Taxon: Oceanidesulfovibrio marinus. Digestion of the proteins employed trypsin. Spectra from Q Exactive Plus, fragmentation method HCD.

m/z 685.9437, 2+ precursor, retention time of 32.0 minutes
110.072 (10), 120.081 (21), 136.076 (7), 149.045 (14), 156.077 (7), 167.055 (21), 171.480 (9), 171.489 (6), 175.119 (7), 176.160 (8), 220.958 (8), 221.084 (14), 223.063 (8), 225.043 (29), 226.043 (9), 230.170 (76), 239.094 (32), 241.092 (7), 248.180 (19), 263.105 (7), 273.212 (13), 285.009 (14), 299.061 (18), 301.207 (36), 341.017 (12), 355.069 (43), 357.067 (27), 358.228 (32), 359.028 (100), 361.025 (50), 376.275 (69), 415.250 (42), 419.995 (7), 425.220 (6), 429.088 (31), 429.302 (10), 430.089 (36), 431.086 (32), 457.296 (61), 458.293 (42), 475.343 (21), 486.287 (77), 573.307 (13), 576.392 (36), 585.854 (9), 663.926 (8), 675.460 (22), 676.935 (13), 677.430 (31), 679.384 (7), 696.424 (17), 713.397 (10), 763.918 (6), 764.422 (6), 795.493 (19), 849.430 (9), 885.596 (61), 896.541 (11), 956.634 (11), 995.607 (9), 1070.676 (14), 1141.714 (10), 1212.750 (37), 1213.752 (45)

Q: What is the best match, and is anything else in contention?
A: [TMT6plex]-ANAPIVTVK[TMT6plex] [99%]

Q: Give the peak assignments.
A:
- 486.287: b3
- 230.170: cleaved tag
- 376.275: y1
- 885.596: y6
- 415.250: b2
- 458.293: a3
- 576.392: y3
- 301.207: b1
- 677.430: prec-NH3++
- 675.460: y4
- 475.343: y2
- 795.493: b6
- 696.424: b5
- 1070.676: y8
- 676.935: prec-H2O++
- 273.212: a1
- 896.541: b7
- 956.634: y7
- 995.607: b8